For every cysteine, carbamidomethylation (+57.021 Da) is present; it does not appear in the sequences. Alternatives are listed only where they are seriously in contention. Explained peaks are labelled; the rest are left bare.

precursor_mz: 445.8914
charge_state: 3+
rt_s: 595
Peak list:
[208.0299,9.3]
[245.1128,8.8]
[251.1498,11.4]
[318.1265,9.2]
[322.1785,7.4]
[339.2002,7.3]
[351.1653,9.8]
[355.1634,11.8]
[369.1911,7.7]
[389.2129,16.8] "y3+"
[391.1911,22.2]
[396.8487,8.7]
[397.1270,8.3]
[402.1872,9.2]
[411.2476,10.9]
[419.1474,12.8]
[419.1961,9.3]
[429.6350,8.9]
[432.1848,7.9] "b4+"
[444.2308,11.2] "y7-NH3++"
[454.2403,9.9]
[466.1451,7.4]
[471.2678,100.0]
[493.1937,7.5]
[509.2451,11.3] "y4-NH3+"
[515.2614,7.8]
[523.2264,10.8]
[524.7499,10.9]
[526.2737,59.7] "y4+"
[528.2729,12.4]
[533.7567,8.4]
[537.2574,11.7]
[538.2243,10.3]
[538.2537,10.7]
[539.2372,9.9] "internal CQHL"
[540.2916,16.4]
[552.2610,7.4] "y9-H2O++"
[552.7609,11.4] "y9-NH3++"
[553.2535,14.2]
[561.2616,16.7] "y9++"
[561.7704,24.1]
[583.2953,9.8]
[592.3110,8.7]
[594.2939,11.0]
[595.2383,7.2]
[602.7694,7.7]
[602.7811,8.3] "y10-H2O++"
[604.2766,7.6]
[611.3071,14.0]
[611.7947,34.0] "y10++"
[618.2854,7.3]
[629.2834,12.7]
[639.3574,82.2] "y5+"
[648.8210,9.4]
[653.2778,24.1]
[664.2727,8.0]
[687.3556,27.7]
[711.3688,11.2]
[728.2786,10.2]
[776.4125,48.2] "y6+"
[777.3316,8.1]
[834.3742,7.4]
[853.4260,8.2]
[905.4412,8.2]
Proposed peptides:
- LTGCQHLHVDR [65%]
- LTGCQHIHVDR [35%]
Mass alone cannot separate the I and L versions.

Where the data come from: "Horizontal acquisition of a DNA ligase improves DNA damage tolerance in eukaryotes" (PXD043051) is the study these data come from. Sample species: Adineta vaga. Recorded for this sample: material: whole animal soluble protein extract. Peptides were generated by digestion with trypsin. Instrument = timsTOF Pro.